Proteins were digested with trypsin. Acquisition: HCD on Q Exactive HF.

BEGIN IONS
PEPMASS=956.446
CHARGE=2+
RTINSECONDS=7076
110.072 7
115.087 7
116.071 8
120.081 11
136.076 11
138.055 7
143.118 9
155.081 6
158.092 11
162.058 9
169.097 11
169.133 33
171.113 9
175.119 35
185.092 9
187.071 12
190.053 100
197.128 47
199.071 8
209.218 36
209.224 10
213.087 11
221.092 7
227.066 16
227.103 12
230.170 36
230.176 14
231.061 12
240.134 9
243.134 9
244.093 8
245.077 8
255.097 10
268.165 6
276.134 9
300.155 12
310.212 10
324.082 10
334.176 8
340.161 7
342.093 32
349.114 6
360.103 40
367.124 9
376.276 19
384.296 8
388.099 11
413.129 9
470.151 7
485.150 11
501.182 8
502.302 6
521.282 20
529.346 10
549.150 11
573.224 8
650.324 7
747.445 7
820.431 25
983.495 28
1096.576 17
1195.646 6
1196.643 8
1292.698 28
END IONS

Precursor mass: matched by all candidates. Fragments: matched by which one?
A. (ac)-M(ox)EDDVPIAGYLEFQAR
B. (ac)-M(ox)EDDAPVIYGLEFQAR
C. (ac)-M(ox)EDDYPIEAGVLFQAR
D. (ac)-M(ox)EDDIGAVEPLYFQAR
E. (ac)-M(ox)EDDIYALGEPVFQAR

B - (ac)-M(ox)EDDAPVIYGLEFQAR. b and y ions matched: 6 for A, 10 for B, 4 for C, 4 for D and 4 for E.

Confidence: almost certain, 99%
Fragment ions:
  120.081 imm(F)
  136.076 imm(Y)
  158.092 y1-NH3
  162.058 a1
  175.119 y1
  190.053 b1
  255.097 b2-CH4SO
  268.165 internal APV
  300.155 internal GLE
  310.212 internal PVI
  334.176 internal IYG
  342.093 internal EDD-H2O
  360.103 internal EDD
  485.150 b4-CH4SO
  521.282 y4
  549.150 b4
  650.324 y5
  820.431 y7
  983.495 y8
  1096.576 y9
  1195.646 y10
  1196.643 y10 iso1
  1292.698 y11